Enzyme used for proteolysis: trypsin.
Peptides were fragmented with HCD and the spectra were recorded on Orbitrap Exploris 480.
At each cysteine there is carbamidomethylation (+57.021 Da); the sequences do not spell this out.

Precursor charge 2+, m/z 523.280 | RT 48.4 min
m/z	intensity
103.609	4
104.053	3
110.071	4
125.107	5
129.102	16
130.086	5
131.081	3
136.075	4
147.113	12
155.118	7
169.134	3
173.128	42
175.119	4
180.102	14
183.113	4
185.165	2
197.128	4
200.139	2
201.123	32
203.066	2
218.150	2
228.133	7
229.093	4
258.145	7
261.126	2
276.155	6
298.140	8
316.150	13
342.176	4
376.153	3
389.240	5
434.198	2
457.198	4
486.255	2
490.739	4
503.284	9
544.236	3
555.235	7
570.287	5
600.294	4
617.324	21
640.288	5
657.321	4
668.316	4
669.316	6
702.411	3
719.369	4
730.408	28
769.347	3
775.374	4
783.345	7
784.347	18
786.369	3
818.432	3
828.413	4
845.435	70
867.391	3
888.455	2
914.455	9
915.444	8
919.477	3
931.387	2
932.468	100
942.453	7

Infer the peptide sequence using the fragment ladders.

Neutral mass 1044.545 Da (precursor m/z 523.280, 2+).

y series from the C-terminal end, starting value H2O + H+ (19.018):
y1 147.113: +128.095 = K
y2 276.155: +129.042 = E
y3 389.240: +113.085 = L/I
y4 503.284: +114.044 = N
y5 617.324: +114.040 = N
y6 730.408: +113.084 = L/I
y7 845.435: +115.027 = D
y8 932.468: +87.033 = S
Going from the last y ion to the whole peptide (MH+): 113.08 = L/I

Start at 1.007 (a proton) and follow the b series from the N-terminus:
b2 201.123: +200.116 = a gap consistent with L/I + S, or T + V
b3 316.150: +115.027 = D
b? 657.321: +341.171 = a gap that this step does not resolve
Subtracting water and the last b ion from MH+: 370.22 = a gap that this step does not resolve

matched_peptide = LSDLNNLEK; calculated_mass = 1044.545 Da. Telling L from I takes more than these masses.

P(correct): 0.99
Annotation: 147.113 -> y1, 276.155 -> y2, 389.240 -> y3, 503.284 -> y4, 617.324 -> y5, 730.408 -> y6, 845.435 -> y7, 932.468 -> y8, 201.123 -> b2, 316.150 -> b3, 657.321 -> b6, 129.102 -> y1-H2O, 130.086 -> y1-NH3, 258.145 -> y2-H2O, 486.255 -> y4-NH3, 600.294 -> y5-NH3, 828.413 -> y7-NH3, 914.455 -> y8-H2O, 915.444 -> y8-NH3, 183.113 -> b2-H2O, 298.140 -> b3-H2O, 640.288 -> b6-NH3, 173.128 -> a2, 200.139 -> int(LN-CO), 203.066 -> int(SD), 228.133 -> int(LN), 229.093 -> int(NN), 342.176 -> int(LNN)
Likely co-fragmented peptide: LM[+15.9949]DIGCYR, charge 2, m/z 522.24; its peaks: 175.119 -> y1, 261.126 -> b2, 376.153 -> b3, 555.235 -> y4, 668.316 -> y5, 783.345 -> y6